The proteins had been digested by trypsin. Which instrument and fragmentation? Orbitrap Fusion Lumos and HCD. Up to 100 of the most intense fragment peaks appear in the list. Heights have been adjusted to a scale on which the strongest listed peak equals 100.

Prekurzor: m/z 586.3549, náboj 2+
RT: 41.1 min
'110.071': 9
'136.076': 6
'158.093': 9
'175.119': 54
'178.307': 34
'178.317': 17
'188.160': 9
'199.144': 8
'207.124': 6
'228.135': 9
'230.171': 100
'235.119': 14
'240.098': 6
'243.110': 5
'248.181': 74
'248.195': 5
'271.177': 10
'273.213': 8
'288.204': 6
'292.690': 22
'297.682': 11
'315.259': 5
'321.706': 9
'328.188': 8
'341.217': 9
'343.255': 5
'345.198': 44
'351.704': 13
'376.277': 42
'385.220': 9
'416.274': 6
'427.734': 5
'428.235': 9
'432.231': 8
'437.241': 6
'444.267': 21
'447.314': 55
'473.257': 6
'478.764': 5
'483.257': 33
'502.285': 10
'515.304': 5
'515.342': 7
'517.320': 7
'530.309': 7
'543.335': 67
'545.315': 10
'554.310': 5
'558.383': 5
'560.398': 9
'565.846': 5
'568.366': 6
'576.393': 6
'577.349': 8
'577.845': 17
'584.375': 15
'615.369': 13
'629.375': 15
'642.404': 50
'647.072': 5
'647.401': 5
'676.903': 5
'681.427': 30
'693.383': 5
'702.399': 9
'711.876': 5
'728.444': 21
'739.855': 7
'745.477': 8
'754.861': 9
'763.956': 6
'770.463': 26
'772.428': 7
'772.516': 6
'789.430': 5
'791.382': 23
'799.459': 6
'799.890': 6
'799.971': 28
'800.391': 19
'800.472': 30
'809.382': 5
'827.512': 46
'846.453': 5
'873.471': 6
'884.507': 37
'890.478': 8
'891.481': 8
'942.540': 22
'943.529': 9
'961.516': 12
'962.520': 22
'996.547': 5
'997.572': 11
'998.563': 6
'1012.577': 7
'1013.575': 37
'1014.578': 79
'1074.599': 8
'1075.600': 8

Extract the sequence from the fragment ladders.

The precursor sits at m/z 586.3549 with charge 2+, so the neutral mass is 1170.695 Da.

In the y series, reading runs from the C-terminus and begins at water plus a proton (19.018):
y1 175.119: +156.101 = R
y2 288.204: +113.085 = L/I
y4 530.309: +242.105 = possibly N + Q
y5 629.375: +99.066 = V
y6 728.444: +99.069 = V
y7 827.512: +99.068 = V
Last y ion to MH+: 344.19 = D with the terminal +229.16

b series, read from the N-terminus, beginning at a proton (1.007):
b1 345.198: +344.191 = D with the terminal +229.16
b2 444.267: +99.069 = V
b3 543.335: +99.068 = V
b4 642.404: +99.069 = V
b5 770.463: +128.059 = Q
b6 884.507: +114.044 = N
Difference between MH+ less water and the last b ion: 269.18 = possibly L/I + R

Sequence matched: (+229.16)-DVVVQNLR (theoretical mass 1170.692 Da). These steps cannot tell L from I.

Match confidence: near certain, 99%
Interpreted peaks: 230.171 intact tag, 543.335 b3, 175.119 y1, 642.404 b4, 827.512 y7, 345.198 b1, 884.507 b6, 770.463 b5, 444.267 b2, 728.444 y6, 577.845 precursor-NH3²⁺, 629.375 y5, 271.177 y2-NH3, 385.220 y3-NH3, 158.093 y1-NH3, 577.349 precursor-H2O²⁺, 515.342 a3, 530.309 y4, 416.274 a2, 288.204 y2